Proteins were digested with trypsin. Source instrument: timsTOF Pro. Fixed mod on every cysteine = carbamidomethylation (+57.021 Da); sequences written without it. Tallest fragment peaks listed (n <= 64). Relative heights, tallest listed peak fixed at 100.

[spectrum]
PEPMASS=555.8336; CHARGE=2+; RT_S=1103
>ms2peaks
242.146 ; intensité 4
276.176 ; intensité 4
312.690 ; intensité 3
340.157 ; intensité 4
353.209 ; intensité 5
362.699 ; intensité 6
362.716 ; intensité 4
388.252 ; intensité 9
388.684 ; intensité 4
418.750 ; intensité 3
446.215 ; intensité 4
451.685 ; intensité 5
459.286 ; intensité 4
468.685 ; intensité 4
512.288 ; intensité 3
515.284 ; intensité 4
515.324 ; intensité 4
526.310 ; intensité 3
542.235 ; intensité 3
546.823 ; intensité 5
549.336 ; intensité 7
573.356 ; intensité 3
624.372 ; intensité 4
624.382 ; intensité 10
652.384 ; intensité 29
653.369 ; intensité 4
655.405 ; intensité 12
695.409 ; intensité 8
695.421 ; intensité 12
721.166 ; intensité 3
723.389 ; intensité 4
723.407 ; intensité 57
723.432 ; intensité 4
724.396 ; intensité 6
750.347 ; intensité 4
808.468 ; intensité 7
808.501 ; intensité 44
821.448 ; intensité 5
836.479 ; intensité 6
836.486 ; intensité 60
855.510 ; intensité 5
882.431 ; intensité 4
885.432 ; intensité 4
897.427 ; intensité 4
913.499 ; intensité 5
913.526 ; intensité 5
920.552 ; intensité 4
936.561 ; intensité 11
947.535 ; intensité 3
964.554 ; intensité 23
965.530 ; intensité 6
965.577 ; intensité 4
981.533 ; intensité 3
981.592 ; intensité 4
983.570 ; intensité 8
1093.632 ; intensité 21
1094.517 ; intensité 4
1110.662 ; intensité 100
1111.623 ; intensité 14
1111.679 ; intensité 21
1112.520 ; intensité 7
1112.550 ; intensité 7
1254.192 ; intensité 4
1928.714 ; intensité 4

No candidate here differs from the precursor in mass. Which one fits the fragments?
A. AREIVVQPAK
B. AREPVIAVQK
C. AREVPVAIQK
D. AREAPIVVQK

Best fit: C

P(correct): 0.98
Fragment assignments: 836.486 = b8, 723.407 = b7, 808.501 = a8, 652.384 = b6, 964.554 = b9, 655.405 = y6, 388.252 = y3, 695.409 = a7, 353.209 = b7-H2O++, 546.823 = parent-H2O++, 624.372 = a6, 459.286 = y4, 340.157 = b3-NH3, 947.535 = b9-NH3, 418.750 = b8++